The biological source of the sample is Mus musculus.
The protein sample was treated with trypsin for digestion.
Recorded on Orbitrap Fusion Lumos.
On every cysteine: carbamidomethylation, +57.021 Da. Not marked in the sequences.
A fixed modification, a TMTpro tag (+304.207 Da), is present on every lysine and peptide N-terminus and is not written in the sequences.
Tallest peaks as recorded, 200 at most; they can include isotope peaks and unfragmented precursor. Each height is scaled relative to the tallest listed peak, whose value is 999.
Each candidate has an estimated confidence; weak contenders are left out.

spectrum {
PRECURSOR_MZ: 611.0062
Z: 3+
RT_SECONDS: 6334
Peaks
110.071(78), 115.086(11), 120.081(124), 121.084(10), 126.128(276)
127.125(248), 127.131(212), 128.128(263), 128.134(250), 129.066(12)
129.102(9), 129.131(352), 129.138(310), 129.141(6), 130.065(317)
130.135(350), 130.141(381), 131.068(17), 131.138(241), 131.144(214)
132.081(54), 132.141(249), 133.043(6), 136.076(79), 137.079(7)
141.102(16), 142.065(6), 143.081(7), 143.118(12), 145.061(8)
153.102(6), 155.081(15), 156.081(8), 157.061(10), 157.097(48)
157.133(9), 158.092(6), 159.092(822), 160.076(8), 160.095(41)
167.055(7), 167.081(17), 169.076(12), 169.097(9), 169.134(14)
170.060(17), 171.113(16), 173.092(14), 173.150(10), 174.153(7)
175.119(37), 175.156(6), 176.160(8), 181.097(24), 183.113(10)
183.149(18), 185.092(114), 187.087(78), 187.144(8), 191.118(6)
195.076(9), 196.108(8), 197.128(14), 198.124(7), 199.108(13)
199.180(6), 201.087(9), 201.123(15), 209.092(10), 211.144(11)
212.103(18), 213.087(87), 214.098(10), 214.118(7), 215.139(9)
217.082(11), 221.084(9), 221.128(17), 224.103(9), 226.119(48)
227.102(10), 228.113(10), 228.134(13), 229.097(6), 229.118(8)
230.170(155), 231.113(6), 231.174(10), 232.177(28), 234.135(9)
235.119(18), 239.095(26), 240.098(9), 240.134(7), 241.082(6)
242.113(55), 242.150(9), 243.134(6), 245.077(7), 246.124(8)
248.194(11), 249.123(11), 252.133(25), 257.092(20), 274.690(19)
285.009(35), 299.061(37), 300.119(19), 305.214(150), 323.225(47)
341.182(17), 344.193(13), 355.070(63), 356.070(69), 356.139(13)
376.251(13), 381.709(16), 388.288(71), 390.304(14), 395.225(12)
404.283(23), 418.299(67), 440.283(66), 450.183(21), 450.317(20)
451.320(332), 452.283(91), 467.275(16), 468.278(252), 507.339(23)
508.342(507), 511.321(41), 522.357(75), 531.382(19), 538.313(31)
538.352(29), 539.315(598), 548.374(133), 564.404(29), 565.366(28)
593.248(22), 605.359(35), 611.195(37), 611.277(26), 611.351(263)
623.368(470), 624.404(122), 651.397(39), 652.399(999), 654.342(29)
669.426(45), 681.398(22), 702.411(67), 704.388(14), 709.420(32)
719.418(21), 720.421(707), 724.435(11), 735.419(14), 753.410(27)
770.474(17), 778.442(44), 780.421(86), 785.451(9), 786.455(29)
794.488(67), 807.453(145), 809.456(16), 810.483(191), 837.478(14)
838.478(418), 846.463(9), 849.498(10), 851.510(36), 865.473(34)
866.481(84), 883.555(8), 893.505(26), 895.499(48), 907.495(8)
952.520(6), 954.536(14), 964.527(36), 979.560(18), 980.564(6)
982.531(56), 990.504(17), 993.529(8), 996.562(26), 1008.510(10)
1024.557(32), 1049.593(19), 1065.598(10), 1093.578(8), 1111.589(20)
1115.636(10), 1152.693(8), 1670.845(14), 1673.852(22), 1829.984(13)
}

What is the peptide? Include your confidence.
YALWWSPDGK 0.99

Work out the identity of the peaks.
y1 +K = 451.320; y2 +G = 508.342; y3 +D = 623.368; y4 +P = 720.421; y5 +S = 807.453; y6 +W = 993.529; b1 +Y = 468.278; b2 +A = 539.315; b3 +L = 652.399; b4 +W = 838.478; b5 +W = 1024.557; b6 +S = 1111.589; y3-H2O = 605.359; y4-H2O = 702.411; y5-H2O(2+) = 395.225; b6-H2O = 1093.578; a1 = 440.283; a2 = 511.321; a3 = 624.404; a4 = 810.483; a5 = 996.562; SP-CO internal = 157.097; SP-H2O internal = 167.081; SP internal = 185.092; PD internal = 213.087; SPD internal = 300.119; Y immonium = 136.076; W immonium = 159.092; tag ion = 305.214; reporter = 126.128; reporter = 127.125; reporter = 127.131; reporter = 128.128; reporter = 128.134; reporter = 129.131; reporter = 129.138; reporter = 129.141; reporter = 130.135; reporter = 130.141; reporter = 131.138; reporter = 131.144; reporter = 132.141; Y immonium iso1 = 137.079; W immonium iso1 = 160.095

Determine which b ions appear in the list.
b1, b2, b3, b4, b5 and b6.

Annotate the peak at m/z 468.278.
It is b1 at m/z 468.278: the first residue (Y), charge 1+.